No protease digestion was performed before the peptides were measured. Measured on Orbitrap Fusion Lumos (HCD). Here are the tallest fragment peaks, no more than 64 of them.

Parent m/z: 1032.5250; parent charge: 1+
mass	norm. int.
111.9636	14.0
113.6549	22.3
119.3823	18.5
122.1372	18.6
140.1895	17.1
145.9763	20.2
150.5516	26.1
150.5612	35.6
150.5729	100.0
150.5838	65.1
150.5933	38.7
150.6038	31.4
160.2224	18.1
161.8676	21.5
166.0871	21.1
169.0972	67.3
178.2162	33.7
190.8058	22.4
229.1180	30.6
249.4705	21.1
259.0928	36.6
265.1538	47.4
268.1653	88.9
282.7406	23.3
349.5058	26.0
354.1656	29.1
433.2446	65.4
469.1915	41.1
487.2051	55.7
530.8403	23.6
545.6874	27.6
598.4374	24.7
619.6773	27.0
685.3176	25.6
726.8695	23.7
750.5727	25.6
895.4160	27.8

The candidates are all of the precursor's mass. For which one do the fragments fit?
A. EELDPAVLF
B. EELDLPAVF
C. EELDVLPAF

It is B, EELDLPAVF. Looking at matched b and y ions, we get 3 for A, 5 for B and 3 for C.

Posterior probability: 0.99
Matched peaks: y1 +F (166.0871) | y2 +V (265.1538) | y4 +PA (433.2446) | b2 +EE (259.0928) | b4 +LD (487.2051) | b4-H2O (469.1915) | int PAV (268.1653)